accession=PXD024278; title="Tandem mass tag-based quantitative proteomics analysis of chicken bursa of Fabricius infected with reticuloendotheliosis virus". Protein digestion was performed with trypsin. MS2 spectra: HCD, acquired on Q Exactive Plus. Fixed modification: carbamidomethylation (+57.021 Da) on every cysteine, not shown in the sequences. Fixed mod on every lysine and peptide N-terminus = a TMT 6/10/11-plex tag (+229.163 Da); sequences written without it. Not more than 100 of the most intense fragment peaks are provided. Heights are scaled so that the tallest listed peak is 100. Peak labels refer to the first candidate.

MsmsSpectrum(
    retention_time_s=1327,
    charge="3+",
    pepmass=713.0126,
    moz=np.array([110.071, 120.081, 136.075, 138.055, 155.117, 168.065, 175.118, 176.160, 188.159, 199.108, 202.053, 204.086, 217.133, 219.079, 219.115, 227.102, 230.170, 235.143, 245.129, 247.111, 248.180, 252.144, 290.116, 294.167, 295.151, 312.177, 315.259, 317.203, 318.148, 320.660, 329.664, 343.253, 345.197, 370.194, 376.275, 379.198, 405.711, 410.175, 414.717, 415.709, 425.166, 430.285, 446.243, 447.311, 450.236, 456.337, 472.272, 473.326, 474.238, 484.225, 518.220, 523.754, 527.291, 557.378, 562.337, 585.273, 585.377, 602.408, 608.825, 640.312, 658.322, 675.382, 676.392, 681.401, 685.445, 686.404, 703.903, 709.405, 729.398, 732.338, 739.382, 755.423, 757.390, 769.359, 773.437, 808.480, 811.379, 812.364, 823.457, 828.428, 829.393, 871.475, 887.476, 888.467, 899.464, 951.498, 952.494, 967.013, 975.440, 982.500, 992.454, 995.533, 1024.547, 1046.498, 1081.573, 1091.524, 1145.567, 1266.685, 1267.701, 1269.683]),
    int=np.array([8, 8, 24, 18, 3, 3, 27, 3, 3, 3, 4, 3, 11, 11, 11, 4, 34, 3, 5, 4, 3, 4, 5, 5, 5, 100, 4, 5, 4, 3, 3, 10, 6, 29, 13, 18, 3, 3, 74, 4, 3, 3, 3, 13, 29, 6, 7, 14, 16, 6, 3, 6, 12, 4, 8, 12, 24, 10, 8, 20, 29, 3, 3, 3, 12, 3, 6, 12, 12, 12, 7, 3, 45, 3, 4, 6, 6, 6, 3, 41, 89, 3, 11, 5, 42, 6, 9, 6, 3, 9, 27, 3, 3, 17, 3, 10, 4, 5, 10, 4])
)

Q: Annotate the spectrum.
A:
mz,ion
175.118,y1
312.177,y2
484.225,y4
585.273,y5
732.338,y6
829.393,y7
992.454,y8
1091.524,y9
345.197,b1
474.238,b2
658.322,b4
757.390,b5
828.428,b6
899.464,b7
1046.498,b8
1145.567,b9
294.167,y2-H2O
295.151,y2-NH3
410.175,y3-NH3
811.379,y7-H2O
812.364,y7-NH3
640.312,b4-H2O
739.382,b5-H2O
982.500,b8-CH4SO
1081.573,b9-CH4SO
317.203,a1
446.243,a2
729.398,a5
871.475,a7
199.108,internal-EP-CO
217.133,internal-PF-CO
219.079,internal-AM(ox)
219.115,internal-M(ox)V-CO
227.102,internal-EP
245.129,internal-PF
247.111,internal-M(ox)V
290.116,internal-AAM(ox)
318.148,internal-AM(ox)V
518.220,internal-PFTGD
110.071,imm H
120.081,imm F
136.075,imm Y
230.170,cleaved tag

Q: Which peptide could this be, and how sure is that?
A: DEPSVAAM(ox)VYPFTGDHR
Match confidence: 99%
Next best: nothing close

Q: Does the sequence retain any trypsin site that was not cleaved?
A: No missed cleavages.